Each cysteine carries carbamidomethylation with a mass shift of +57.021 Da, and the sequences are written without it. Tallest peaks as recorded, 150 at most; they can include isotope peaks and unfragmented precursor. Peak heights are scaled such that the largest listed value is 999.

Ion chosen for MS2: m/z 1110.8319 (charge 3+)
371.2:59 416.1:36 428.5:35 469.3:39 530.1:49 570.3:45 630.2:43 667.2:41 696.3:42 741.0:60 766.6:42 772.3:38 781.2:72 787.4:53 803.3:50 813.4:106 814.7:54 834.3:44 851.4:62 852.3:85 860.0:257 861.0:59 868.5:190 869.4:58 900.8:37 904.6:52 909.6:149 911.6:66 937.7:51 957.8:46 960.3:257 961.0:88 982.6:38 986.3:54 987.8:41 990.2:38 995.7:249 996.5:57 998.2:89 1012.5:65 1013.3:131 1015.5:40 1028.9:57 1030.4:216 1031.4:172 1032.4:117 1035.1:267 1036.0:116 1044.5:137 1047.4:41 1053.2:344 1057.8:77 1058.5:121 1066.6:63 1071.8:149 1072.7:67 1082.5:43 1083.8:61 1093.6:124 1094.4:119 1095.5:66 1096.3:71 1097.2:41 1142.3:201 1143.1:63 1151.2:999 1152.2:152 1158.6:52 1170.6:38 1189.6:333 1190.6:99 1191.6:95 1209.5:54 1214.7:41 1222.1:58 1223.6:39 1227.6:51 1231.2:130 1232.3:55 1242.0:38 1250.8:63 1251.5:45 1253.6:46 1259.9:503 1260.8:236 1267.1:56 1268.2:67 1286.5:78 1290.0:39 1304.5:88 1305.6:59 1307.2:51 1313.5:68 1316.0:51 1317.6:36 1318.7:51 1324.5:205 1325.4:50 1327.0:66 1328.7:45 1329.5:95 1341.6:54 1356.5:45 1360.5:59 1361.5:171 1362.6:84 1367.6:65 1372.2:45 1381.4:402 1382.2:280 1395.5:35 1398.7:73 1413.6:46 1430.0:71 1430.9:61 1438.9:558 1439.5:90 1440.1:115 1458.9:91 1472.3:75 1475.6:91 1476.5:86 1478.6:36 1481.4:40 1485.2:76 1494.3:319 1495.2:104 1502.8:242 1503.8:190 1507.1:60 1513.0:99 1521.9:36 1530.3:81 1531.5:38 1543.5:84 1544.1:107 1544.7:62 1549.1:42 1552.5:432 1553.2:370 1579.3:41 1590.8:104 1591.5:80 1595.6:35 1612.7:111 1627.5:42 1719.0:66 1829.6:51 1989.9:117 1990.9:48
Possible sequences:
#1 VQVQDNEGCPVDATVKDNGN(deam)GTYSCSYVPR 0.85
#2 VQVQDNEGCPVDATVKDN(deam)GNGTYSCSYVPR 0.10
Same sequence; the site is what is uncertain.
PTMs: deamidation on N20
Precursor error: +5.2 ppm
Explained intensity: 50%
Cleavages seen: 21 of 29
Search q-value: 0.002
Peak labels for the leading candidate: 371.2 [y3]; 781.2 [y6]; 868.5 [y7]; 1189.6 [y10]; 1304.5 [y11]; 1361.5 [y12]; 1475.6 [y13]; 1590.8 [y14]; 860.0 [y15^2]; 909.6 [y16^2]; 960.3 [y17^2]; 1989.9 [y18]; 995.7 [y18^2]; 1053.2 [y19^2]; 1151.2 [y21^2]; 1231.2 [y22^2]; 1259.9 [y23^2]; 1381.4 [y25^2]; 1438.9 [y26^2]; 1502.8 [y27^2]; 1552.5 [y28^2]; 1035.1 [y28^3]; 570.3 [b5]; 813.4 [b7]; 1030.4 [b9]; 1341.6 [b12]; 1612.7 [b15]; 1071.8 [b20^2]; 1530.3 [b28^2]; 1286.5 [y11-H2O]; 1093.6 [y20-H2O^2]; 852.3 [b8-H2O]; 1012.5 [b9-H2O]; 1209.5 [b11-NH3]; 1013.3 [b9-NH3 or y8-H2O]; 1324.5 [b12-NH3 or y24^2]; 869.4 [y7 13C]; 1190.6 [y10 13C]; 1305.6 [y11 13C]; 1362.6 [y12 13C]; 1476.5 [y13 13C]; 1990.9 [y18 13C]

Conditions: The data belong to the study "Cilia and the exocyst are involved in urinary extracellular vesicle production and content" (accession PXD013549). The sample originates from Canis lupus familiaris. The study asks how the exocyst subunit Exoc5, needed for ciliogenesis, affects the number and protein content of extracellular vesicles released by kidney tubule (MDCK) cells. Vesicles from control, Exoc5 knockdown and EXOC5 overexpressing MDCK cells, each in triplicate, were analysed by shotgun proteomics. Sample conditions: strain: MDCK; material: extracellular vesicles from conditioned medium; medium: MEM with 5% exosome-depleted FBS; extract: ultracentrifugation pellet, tryptic digest. The enzyme used for digestion was trypsin. The peptides were measured on LTQ Orbitrap Elite. Fragment tolerance: 0.5 m/z.